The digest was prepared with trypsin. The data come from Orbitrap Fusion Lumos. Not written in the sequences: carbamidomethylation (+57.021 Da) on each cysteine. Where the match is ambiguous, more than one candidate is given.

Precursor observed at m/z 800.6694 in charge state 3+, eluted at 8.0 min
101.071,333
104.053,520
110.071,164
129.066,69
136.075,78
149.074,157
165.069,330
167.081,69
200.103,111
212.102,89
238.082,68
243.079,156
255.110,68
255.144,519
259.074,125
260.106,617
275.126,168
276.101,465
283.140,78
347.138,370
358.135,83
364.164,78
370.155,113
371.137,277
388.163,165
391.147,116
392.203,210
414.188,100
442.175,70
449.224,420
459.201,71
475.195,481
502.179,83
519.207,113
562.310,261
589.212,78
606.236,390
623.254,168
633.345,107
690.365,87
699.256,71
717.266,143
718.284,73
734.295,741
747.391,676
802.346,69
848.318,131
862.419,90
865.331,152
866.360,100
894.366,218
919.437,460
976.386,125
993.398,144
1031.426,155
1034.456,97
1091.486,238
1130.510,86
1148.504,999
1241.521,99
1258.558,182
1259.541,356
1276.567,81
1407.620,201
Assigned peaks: y2 at 255.144; y3 at 392.203; y4 at 449.224; y5 at 562.310; y6 at 633.345; y7 at 690.365; y8 at 747.391; y9 at 862.419; y10 at 919.437; y11 at 1034.456; y12 at 1091.486; y13 at 1148.504; y14 at 1276.567; b2 at 276.101; b3 at 347.138; b4 at 475.195; b5 at 606.236; b6 at 734.295; b7 at 865.331; b8 at 993.398; y14-H2O at 1258.558; y14-NH3 at 1259.541; b2-CH4SO at 212.102; b2-NH3 at 259.074; b3-CH4SO at 283.140; b5-NH3 at 589.212; b6-NH3 at 717.266; int(GA) at 129.066; int(QA) at 200.103; int(QM) at 260.106; int(HH) at 275.126; int(QGGD) at 358.135; int(QMQ) at 388.163; int(MQM) at 391.147; int(QAQM) at 459.201; int(QMQM) at 519.207; imm. Q at 101.071; imm. M at 104.053; imm. H at 110.071
Possible peptides: {"M[Oxidation]QAQMQMQMQGGDGDGGALGHHV": "very strong, 99%"}
Calculated mass: 2398.9875 Da; Error: -0.5 ppm; Matched intensity: 77%; Bonds covered: 20 of 22; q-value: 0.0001